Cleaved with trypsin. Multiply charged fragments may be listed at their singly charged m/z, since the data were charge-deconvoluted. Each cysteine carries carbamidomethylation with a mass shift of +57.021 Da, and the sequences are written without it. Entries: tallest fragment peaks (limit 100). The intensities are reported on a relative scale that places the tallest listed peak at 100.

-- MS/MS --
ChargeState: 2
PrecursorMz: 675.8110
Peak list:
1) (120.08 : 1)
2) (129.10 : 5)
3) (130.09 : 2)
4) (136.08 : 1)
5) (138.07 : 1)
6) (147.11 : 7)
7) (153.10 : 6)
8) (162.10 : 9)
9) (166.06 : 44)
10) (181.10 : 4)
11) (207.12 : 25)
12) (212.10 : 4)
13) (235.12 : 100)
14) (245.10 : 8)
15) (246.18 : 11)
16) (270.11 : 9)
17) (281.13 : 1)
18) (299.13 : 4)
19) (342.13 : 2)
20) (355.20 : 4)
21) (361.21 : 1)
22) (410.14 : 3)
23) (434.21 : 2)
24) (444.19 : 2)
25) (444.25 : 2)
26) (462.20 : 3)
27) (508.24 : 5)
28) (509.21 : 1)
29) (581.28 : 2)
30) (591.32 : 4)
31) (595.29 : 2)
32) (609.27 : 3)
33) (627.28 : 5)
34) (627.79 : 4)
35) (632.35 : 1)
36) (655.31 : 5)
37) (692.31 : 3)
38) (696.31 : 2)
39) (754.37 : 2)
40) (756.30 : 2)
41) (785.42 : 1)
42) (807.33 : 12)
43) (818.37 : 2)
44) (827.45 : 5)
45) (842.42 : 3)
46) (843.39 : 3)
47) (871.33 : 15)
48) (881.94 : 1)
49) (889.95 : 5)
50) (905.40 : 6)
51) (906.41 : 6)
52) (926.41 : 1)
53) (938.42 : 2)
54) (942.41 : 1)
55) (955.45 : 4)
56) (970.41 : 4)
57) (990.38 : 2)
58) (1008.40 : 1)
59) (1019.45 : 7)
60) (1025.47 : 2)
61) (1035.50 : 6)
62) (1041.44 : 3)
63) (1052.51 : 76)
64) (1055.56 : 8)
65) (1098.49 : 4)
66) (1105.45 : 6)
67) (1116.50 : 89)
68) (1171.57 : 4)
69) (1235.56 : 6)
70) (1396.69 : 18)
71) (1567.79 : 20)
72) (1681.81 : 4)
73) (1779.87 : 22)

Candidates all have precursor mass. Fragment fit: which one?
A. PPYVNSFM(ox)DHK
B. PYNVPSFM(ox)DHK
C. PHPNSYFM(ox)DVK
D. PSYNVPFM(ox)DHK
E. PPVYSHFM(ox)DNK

The answer is C, PHPNSYFM(ox)DVK. b and y ions that find a matching peak: 2 for A, 2 for B, 14 for C, 3 for D and 3 for E.

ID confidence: high
Fragment assignments: y1 147.11 | y2 246.18 | y3 361.21 | y4 508.24 | y5 655.31 | y6 818.37 | y7 905.40 | y8 1019.45 | y9 1116.50 | y10 2+ 627.28 | b2 235.12 | b6 696.31 | b7 843.39 | b9 1105.45 | y1-H2O 129.10 | y1-NH3 130.09 | y4-CH4SO 444.25 | y6-CH4SO 754.37 | y8-CH4SO 955.45 | y9-CH4SO 1052.51 | y9-H2O 1098.49 | y10-H2O 1235.56 | y10-CH4SO 2+ 595.29 | b9-CH4SO 1041.44 | a2 207.12 | internal PN 212.10 | internal PNS-H2O 281.13 | internal PNS 299.13 | internal FM(ox)D 410.14 | internal PNSY 462.20 | internal FM(ox)DV 509.21 | internal PNSYF 609.27 | immonium F 120.08 | immonium Y 136.08 | y7 13C 906.41